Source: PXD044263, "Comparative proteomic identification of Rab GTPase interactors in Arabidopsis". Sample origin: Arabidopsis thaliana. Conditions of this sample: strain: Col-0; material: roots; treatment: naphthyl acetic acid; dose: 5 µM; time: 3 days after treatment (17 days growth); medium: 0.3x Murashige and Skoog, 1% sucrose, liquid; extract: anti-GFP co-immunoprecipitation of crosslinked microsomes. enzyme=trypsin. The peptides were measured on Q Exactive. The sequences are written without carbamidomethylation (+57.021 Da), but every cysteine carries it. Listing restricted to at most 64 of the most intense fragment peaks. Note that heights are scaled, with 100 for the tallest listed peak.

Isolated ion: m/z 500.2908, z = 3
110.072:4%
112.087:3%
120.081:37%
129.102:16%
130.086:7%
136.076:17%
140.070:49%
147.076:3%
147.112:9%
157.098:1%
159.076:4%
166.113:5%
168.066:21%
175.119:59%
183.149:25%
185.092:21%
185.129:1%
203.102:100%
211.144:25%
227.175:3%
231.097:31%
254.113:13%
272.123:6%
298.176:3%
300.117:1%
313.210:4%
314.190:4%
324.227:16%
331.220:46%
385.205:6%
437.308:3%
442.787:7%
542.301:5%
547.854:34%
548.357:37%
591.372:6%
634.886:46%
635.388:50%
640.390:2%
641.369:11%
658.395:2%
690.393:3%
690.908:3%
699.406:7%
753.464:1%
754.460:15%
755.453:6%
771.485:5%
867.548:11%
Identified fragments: 175.119 = y1 +R, 331.220 = y2 +R, 166.113 = y2 2+, 658.395 = y5 +VID, 771.485 = y6 +L, 442.787 = y7 2+ +L, 547.854 = y9 2+ +PL, 591.372 = y10 2+ +S, 634.886 = y11 2+ +S, 699.406 = y12 2+ +E, 231.097 = b2 +TE, 313.210 = y2-H2O, 314.190 = y2-NH3, 542.301 = y4-NH3, 640.390 = y5-H2O, 641.369 = y5-NH3, 754.460 = y6-NH3, 867.548 = y7-NH3, 300.117 = b3-H2O, 203.102 = a2, 157.098 = internal SP-CO, 183.149 = internal PL-CO, 185.092 = internal SP, 211.144 = internal PL, 227.175 = internal LL, 254.113 = internal SSP-H2O, 272.123 = internal SSP, 298.176 = internal SPL, 324.227 = internal PLL, 385.205 = internal SSPL, 437.308 = internal PLLL, 112.087 = imm R-NH3, 548.357 = y9 2+ iso1, 635.388 = y11 2+ iso1
Possible identities: {"TESSPLLLVIDRR": 0.99}
Mods: none; Molecular formula: C65H115N19O21; Precursor mass error: -0.6 ppm; Bond coverage: 9 of 12; Protein match: Vacuolar protein sorting-associated protein 45 homolog (VPS45, O49048); Residues the ladder does not order: P5-L6, V9-D11